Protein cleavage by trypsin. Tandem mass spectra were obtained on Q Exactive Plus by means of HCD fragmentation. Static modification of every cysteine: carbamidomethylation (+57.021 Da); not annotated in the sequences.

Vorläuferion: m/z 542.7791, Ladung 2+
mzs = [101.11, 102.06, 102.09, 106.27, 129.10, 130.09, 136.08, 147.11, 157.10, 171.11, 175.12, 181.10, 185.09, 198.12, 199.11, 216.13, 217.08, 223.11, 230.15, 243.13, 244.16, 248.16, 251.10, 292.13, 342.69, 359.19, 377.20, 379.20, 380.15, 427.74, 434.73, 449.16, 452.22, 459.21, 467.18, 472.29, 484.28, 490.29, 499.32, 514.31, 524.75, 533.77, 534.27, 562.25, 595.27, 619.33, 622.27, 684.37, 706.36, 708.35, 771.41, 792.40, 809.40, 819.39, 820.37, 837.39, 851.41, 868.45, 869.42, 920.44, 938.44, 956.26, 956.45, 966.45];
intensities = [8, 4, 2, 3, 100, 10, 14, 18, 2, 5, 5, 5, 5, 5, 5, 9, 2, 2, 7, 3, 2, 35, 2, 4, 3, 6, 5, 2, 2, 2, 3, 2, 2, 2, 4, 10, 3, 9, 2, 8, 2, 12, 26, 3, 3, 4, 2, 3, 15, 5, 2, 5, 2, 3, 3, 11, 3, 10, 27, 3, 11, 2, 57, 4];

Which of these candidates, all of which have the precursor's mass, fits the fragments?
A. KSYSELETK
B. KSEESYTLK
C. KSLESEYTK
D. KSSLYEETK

It's A: KSYSELETK. Looking at matched b and y ions, we get 14 for A, 5 for B, 7 for C and 9 for D.

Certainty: near certain
Fragment assignments: {"129.10": "y1-18", "956.45": "y8", "248.16": "y2", "869.42": "y7", "534.27": "precursor-17(2+)", "147.11": "y1", "706.36": "y6", "136.08": "Imm-Y", "533.77": "precursor-18(2+)", "938.44": "b8", "837.39": "b7", "130.09": "y1-17", "216.13": "b2", "490.29": "y4", "101.11": "a1", "230.15": "y2-18", "359.19": "y3-18", "198.12": "b2-18", "708.35": "b6", "377.20": "y3", "199.11": "b2-17", "102.06": "Imm-E", "467.18": "SYSE internal", "619.33": "y5", "819.39": "b7-18", "920.44": "b8-18", "851.41": "y7-18", "595.27": "b5", "243.13": "EL internal", "820.37": "b7-17", "217.08": "SE internal", "380.15": "YSE internal", "223.11": "SY-28 internal", "809.40": "a7", "379.20": "b3", "459.21": "SELE internal", "251.10": "SY internal"}